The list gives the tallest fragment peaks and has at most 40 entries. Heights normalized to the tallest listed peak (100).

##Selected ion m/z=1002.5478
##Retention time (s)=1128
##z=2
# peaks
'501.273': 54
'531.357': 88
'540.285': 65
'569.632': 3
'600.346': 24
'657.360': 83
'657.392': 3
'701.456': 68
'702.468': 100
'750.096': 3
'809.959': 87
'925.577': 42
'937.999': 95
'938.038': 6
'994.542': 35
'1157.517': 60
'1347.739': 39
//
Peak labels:
- y(5), 531.357
- y(7), 701.456
- y(13), 1347.739
- b(5), 501.273
- b(6), 600.346
- b(7), 657.360
Ranking:
- IVSSNVGVDDFGLGILLASK 0.90
Formula: C90H150N22O29
Precursor mass error: -6.4 ppm
Explained intensity: 42%
Backbone bonds with an ion: 5 of 19
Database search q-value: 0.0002
Residues the ladder does not order: I1-N5, V8-L13, G14-I15, L16-K20

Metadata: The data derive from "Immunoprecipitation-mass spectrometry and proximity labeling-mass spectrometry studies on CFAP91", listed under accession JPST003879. Sample origin: Mus musculus. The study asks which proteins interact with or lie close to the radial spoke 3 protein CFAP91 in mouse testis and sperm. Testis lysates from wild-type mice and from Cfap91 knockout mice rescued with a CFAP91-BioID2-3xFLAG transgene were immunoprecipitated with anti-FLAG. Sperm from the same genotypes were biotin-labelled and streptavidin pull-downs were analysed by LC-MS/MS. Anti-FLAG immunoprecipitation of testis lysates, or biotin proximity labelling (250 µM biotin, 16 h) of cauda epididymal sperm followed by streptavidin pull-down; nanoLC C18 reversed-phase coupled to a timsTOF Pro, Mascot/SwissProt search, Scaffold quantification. Sample details: method: nanoLC-MS/MS, timsTOF Pro. Cleavage enzyme: trypsin.